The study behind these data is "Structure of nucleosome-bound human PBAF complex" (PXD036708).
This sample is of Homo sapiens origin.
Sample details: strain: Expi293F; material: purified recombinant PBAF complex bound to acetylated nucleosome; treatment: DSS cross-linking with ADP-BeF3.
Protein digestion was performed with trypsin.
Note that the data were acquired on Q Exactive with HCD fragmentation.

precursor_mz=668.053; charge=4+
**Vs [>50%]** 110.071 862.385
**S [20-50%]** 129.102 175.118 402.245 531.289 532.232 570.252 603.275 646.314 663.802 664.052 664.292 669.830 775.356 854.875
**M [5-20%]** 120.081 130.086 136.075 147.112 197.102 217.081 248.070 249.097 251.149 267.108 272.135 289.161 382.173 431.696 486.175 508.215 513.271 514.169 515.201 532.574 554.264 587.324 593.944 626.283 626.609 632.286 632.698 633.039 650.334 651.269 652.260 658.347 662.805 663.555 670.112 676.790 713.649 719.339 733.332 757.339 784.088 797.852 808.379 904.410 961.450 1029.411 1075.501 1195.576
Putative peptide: SC[Carbamidomethyl]EHPLAD[Dehydrated]HVSHLENVSEDEINR
Estimated confidence: 0.60
Other contenders: SC[Carbamidomethyl]EHPLADHVS[Dehydrated]HLENVSEDEINR 0.20
Measured neutral mass: 2668.183 Da
Peaks accounted for (first sequence): [(110.07, "immonium H"), (175.12, "y1"), (217.08, "internal SE"), (248.07, "b2"), (249.10, "internal EH-H2O"), (251.15, "internal HL"), (267.11, "internal EH"), (272.14, "y2-NH3"), (289.16, "y2"), (402.25, "y3"), (431.70, "y7(2+)"), (486.18, "a4"), (513.27, "y4-H2O"), (514.17, "b4"), (531.29, "y4"), (570.25, "b15(3+)"), (603.28, "b16(3+)"), (632.29, "b17(3+)"), (646.31, "y5"), (663.56, "precursor-H2O(4+)"), (663.80, "precursor-NH3(4+)"), (664.05, "precursor-NH3(4+)+i"), (676.79, "b12(2+)"), (713.65, "b19(3+)"), (733.33, "b13(2+)"), (757.34, "y6-H2O"), (775.36, "y6"), (797.85, "b14(2+)"), (854.88, "b15(2+)"), (862.39, "y7"), (904.41, "b16(2+)"), (961.45, "y8"), (1029.41, "b9"), (1075.50, "y9")]